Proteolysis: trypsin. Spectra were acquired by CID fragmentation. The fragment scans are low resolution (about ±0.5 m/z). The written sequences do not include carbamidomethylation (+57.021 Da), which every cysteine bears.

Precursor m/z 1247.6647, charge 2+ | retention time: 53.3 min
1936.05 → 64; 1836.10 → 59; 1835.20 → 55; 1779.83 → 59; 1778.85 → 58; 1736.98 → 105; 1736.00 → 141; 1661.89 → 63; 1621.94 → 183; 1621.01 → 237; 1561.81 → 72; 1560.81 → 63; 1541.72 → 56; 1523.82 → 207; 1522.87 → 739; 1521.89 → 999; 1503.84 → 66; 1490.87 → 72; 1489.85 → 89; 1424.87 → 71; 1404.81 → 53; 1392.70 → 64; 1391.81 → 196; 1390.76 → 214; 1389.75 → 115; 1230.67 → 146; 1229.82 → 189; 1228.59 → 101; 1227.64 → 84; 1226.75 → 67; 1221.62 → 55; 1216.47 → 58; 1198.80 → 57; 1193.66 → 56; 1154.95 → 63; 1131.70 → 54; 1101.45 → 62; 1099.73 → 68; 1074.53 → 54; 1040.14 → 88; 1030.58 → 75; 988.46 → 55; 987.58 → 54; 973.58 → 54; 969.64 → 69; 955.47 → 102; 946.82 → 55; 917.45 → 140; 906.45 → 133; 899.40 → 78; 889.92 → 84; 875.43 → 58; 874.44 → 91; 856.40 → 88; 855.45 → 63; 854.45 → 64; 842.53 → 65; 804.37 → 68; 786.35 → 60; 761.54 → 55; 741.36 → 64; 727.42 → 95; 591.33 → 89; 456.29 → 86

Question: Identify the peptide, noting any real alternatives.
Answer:
* CGEVLTVDVPPEVSGIDLTPLKR [very strong]

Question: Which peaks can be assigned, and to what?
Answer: 727.42: y6+; 741.36: b7-H2O+; 761.54: y14++; 842.53: y7+; 856.40: b8-H2O+; 874.44: b8+; 875.43: b8+ M+1; 955.47: b9-H2O+; 973.58: b9+; 1099.73: y10+; 1198.80: y11+; 1424.87: y13+; 1503.84: y14-H2O+; 1521.89: y14+; 1522.87: y14+ M+1; 1621.01: y15+; 1621.94: y15+ M+1; 1736.00: y16+; 1736.98: y16+ M+1; 1835.20: y17+; 1836.10: y17+ M+1; 1936.05: y18+

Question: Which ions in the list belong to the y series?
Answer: y6, y7, y10, y11, y13, y14, y15, y16, y17 and y18.

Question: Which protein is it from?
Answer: NSG1 protein (NSG1, Q65Z22), residues 225 to 247 (not unique: other genes encoding it, 1).

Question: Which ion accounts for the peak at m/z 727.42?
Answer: m/z: 727.42 | Ion: y6+ | Description: the last 6 residues (LTPLKR), charge 1+